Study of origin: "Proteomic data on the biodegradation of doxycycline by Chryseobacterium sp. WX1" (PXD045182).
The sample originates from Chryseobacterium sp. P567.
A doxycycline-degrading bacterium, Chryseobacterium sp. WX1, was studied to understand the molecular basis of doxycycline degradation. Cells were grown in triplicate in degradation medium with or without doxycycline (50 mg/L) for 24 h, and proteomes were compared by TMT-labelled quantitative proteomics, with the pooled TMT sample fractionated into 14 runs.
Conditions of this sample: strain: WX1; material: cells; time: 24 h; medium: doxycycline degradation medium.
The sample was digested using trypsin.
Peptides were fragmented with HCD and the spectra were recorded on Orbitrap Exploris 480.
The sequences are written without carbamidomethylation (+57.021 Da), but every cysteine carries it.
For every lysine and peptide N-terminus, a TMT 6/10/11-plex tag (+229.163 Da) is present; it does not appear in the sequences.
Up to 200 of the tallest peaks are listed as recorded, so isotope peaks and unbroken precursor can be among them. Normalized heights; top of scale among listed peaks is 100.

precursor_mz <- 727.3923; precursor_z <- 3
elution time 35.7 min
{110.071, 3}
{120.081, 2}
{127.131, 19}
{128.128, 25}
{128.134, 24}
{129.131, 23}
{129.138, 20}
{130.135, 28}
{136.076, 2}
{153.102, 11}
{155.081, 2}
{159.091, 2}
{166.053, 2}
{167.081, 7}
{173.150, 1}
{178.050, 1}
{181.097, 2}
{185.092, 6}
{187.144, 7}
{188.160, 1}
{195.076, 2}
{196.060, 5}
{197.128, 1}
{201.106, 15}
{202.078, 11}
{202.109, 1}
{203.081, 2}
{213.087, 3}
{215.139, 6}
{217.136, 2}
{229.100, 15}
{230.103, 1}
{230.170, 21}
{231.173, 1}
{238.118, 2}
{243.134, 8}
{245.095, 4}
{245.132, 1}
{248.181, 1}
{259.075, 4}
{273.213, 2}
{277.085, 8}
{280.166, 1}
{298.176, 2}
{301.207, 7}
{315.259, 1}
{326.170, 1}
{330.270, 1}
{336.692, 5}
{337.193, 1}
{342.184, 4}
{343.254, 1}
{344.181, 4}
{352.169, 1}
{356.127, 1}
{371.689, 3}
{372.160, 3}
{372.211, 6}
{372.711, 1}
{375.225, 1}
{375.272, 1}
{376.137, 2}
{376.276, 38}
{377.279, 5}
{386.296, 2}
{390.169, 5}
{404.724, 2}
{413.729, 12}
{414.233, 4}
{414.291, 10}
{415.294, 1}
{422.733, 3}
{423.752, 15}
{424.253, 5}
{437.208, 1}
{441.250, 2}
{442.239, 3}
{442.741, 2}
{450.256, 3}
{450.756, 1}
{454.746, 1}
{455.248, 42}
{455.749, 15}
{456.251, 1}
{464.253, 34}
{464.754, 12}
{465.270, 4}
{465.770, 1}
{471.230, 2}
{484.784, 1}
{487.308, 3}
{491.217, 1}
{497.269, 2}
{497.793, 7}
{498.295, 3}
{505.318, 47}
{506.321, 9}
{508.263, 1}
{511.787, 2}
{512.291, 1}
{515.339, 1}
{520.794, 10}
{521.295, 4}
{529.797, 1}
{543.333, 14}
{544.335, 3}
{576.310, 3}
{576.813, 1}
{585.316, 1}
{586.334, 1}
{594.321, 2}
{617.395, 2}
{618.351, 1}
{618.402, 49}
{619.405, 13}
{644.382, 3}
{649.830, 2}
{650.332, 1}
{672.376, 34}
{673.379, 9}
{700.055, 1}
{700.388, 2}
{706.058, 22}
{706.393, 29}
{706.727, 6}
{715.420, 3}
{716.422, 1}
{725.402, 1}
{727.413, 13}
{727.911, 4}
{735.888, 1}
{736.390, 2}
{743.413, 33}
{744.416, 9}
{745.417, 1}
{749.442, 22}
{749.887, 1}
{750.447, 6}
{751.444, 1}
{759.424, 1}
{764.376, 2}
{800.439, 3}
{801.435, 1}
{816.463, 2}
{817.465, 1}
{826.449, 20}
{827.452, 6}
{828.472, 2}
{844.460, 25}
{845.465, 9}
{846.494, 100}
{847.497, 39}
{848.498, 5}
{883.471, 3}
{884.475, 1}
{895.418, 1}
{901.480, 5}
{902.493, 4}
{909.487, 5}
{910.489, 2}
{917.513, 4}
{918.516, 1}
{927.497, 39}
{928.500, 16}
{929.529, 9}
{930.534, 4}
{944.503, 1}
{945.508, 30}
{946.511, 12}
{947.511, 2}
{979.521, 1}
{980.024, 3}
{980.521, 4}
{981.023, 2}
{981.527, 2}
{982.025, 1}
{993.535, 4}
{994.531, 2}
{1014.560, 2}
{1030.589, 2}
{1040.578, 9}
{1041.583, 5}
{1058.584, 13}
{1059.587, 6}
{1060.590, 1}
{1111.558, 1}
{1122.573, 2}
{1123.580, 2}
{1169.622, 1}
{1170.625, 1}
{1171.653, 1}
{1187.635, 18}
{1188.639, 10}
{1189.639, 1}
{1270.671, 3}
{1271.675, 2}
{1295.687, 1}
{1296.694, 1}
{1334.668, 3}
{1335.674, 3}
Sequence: AIEEATTLEM(ox)PMLEK
Certainty: 0.99
Share of listed intensity explained: 75%
Precursor neutral mass: 2179.155 Da
Annotation:
- 127.13: reporter ion
- 128.13: reporter ion
- 128.13: reporter ion
- 129.13: reporter ion
- 129.14: reporter ion
- 130.14: reporter ion
- 187.14: internal TL-CO
- 197.13: internal TL-H2O
- 201.11: internal PM-CO
- 202.11: internal PM-CO isotope
- 215.14: internal TL
- 217.14: internal ML-CO
- 229.10: internal PM
- 230.10: internal PM isotope
- 230.17: tag ion
- 231.17: tag ion isotope
- 243.13: internal IE
- 245.10: internal M(ox)P
- 245.13: internal ML
- 259.08: internal EM(ox)-H2O
- 273.21: a1
- 277.09: internal EM(ox)
- 301.21: b1
- 326.17: internal TLE-H2O
- 342.18: internal PML
- 344.18: internal TLE
- 372.16: internal LEM(ox)-H2O
- 375.23: y4++
- 376.14: internal M(ox)PM
- 376.28: y1
- 377.28: y1 isotope
- 386.30: a2
- 390.17: internal LEM(ox)
- 414.29: b2
- 415.29: b2 isotope
- 423.75: y5++
- 424.25: y5++ isotope
- 465.27: y6-CH4SO++
- 465.77: y6-CH4SO++ isotope
- 471.23: internal PMLE
- 487.31: y2-H2O
- 491.22: internal TLEM(ox)
- 497.27: y6++
- 505.32: y2
- 506.32: y2 isotope
- 515.34: a3
- 543.33: b3
- 544.34: b3 isotope
- 618.40: y3
- 619.41: y3 isotope
- 644.38: a4
- 672.38: b4
- 673.38: b4 isotope
- 706.06: precursor-CH4SO+++
- 706.39: precursor-CH4SO+++ isotope
- 706.73: precursor-CH4SO+++ 2nd isotope
- 715.42: a5
- 716.42: a5 isotope
- 725.40: b5-H2O
- 743.41: b5
- 744.42: b5 isotope
- 745.42: b5 2nd isotope
- 749.44: y4
- 750.45: y4 isotope
- 751.44: y4 2nd isotope
- 816.46: a6
- 817.47: a6 isotope
- 826.45: b6-H2O
- 827.45: b6-H2O isotope
- 844.46: b6
- 845.47: b6 isotope
- 846.49: y5
- 847.50: y5 isotope
- 848.50: y5 2nd isotope
- 917.51: a7
- 918.52: a7 isotope
- 927.50: b7-H2O
- 928.50: b7-H2O isotope
- 929.53: y6-CH4SO
- 930.53: y6-CH4SO isotope
- 945.51: b7
- 946.51: b7 isotope
- 947.51: b7 2nd isotope
- 993.54: y6
- 994.53: y6 isotope
- 1040.58: b8-H2O
- 1041.58: b8-H2O isotope
- 1058.58: b8
- 1059.59: b8 isotope
- 1060.59: b8 2nd isotope
- 1122.57: y7
- 1123.58: y7 isotope
- 1169.62: b9-H2O
- 1170.63: b9-H2O isotope
- 1171.65: y8-CH4SO
- 1187.64: b9
- 1188.64: b9 isotope
- 1189.64: b9 2nd isotope
- 1270.67: b10-CH4SO
- 1271.68: b10-CH4SO isotope
- 1334.67: b10
- 1335.67: b10 isotope